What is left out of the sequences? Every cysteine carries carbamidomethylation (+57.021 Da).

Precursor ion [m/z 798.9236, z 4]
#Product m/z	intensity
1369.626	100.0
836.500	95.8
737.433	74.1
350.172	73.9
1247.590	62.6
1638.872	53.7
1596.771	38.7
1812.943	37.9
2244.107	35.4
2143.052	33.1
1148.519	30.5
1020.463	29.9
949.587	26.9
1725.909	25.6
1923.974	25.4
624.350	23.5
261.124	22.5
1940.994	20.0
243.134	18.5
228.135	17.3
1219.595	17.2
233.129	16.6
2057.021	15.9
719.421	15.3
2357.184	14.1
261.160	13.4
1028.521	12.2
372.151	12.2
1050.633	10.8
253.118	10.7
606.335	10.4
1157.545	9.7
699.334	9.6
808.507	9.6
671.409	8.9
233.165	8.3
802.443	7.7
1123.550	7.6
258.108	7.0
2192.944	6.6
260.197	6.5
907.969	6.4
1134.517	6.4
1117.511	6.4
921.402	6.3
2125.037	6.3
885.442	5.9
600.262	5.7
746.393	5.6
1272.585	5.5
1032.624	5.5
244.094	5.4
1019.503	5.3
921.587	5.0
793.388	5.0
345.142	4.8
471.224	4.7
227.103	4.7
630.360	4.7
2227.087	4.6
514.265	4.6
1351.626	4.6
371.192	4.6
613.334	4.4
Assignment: RPTPATLVLTSDQSSPEIDEDRIPNSLLK
Assignment confidence: probable, 90%
Precursor mass error: -0.7 ppm | Protein match: Protein phosphatase 1 regulatory subunit 1A (Ppp1r1a, Q9ERT9) | Taxon: Mus musculus | Neutral mass: 3191.665 Da
Fragment ions: 836.500 b8+; 737.433 b7+; 1638.872 y14+; 1812.943 y16+; 2244.107 y20+; 2143.052 y19+; 949.587 b9+; 1725.909 y15+; 1923.974 y17-NH3+; 624.350 b6+; 1940.994 y17+; 243.134 int(EI); 719.421 b7-H2O+; 2357.184 y21+; 1028.521 y18++; 1050.633 b10+; 606.335 b6-H2O+; 808.507 a8+; 671.409 y6+; 260.197 y2+; 2125.037 y19-H2O+; 1032.624 b10-H2O+; 244.094 int(DQ); 1019.503 y18-H2O++; 921.587 a9+; 227.103 int(PE); 2227.087 y20-NH3+; 514.265 int(EDRI); 371.192 int(TPAT)

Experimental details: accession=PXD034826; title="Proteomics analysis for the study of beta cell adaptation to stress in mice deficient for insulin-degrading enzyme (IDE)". Derived from Mus musculus. The enzyme used for digestion was trypsin. Tandem mass spectra were obtained on timsTOF. Peaks come from MaxQuant's processed lists, in which most multiply charged fragments are given as 1+.